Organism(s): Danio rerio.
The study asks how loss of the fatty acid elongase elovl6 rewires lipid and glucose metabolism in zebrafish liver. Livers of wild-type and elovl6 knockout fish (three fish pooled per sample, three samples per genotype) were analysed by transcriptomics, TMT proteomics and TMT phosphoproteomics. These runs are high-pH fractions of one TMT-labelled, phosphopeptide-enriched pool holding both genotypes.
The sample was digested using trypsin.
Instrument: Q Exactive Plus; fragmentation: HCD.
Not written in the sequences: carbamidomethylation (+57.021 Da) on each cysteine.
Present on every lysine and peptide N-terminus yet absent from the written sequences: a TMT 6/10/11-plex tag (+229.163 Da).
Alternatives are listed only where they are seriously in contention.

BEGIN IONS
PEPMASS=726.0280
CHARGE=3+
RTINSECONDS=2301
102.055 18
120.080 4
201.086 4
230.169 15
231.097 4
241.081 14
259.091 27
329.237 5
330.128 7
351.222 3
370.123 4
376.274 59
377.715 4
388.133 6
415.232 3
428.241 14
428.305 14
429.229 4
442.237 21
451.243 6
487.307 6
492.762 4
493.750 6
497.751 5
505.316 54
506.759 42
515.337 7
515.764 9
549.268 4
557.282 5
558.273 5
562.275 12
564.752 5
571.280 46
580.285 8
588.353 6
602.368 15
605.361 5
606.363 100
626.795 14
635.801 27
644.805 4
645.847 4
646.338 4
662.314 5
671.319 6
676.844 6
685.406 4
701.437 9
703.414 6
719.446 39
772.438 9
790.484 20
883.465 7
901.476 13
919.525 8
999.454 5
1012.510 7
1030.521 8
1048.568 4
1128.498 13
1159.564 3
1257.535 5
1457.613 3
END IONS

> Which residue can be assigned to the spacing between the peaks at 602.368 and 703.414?
The gap equals 101.046 and corresponds to threonine (T), which has a residue mass of 101.048.

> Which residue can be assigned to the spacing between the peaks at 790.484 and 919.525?
That is a gap of 129.041, so it matches glutamate (E) (residue mass 129.043).

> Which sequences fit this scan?
VVSSTS(+79.97)EEEEALTEK, probability 95%

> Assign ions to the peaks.
376.274 -> y1; 505.316 -> y2; 606.363 -> y3; 719.446 -> y4; 790.484 -> y5; 919.525 -> y6; 1048.568 -> y7; 329.237 -> b1; 428.305 -> b2; 515.337 -> b3; 602.368 -> b4; 703.414 -> b5; 999.454 -> b7; 1128.498 -> b8; 1257.535 -> b9; 1457.613 -> b11; 487.307 -> y2-H2O; 588.353 -> y3-H2O; 701.437 -> y4-H2O; 351.222 -> y4-H2O++; 685.406 -> b5-H2O; 772.438 -> b6-H3PO4; 901.476 -> b7-H3PO4; 1030.521 -> b8-H3PO4; 1159.564 -> b9-H3PO4; 201.086 -> int(EA); 231.097 -> int(TE); 241.081 -> int(EE-H2O); 259.091 -> int(EE); 330.128 -> int(EEA); 370.123 -> int(EEE-H2O); 388.133 -> int(EEE); 102.055 -> immonium E; 230.169 -> intact tag

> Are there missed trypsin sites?
No missed sites.

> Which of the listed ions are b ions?
b1, b2, b3, b4, b5, b7, b8, b9 and b11.

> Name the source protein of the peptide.
Oxidation resistance protein 1 (oxr1b, I3ISS4), residues 200 to 214 (other genes whose proteins hold it: 1).

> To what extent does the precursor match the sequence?
The computed m/z is 726.0273; the error is therefore +0.9 ppm.